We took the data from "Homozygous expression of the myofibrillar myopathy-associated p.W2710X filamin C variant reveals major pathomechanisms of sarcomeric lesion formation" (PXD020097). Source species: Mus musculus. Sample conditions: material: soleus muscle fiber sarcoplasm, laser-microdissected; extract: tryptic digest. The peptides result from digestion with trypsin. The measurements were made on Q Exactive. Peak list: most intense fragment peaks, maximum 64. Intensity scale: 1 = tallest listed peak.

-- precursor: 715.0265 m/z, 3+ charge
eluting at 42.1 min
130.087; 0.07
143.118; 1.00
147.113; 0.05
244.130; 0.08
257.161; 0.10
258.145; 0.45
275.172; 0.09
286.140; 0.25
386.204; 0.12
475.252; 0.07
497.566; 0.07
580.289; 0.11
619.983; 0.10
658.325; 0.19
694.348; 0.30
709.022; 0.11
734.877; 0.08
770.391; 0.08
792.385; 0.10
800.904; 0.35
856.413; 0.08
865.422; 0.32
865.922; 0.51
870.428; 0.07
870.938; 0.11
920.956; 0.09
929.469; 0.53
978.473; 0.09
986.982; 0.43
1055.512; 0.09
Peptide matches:
1. [+57.0215]-LDKENVLDRAEQAEAEQK [85%]
PTMs: carbamidomethylation on the N-terminus
Precursor mass error: +1.1 ppm
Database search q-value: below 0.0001
Protein: Tropomyosin alpha-3 chain (Tpm3, P21107)
Protein positions: 14-31
Observed mass: 2142.058 Da
Residues whose order the peaks leave open: N5-V6, L7-D8, R9-Q12
Fragment matches:
| m/z | ion |
|---|---|
| 130.087 | y1-NH3 |
| 143.118 | a1 |
| 147.113 | y1 |
| 244.130 | internal-DK |
| 257.161 | y2-H2O |
| 258.145 | a2 |
| 275.172 | y2 |
| 286.140 | b2 |
| 386.204 | y3-H2O |
| 475.252 | y4 |
| 580.289 | y10++ |
| 619.983 | y16+++ |
| 658.325 | y17+++ |
| 694.348 | y12++ |
| 709.022 | precursor-H2O+++ |
| 734.877 | b12++ |
| 770.391 | b13++ |
| 792.385 | y14-NH3++ |
| 800.904 | y14++ |
| 856.413 | y15-H2O++ |
| 865.422 | y15++ |
| 865.922 | y15++ 13C |
| 870.428 | b15++ |
| 920.956 | y16-NH3++ |
| 929.469 | y16++ |
| 978.473 | y17-NH3++ |
| 986.982 | y17++ |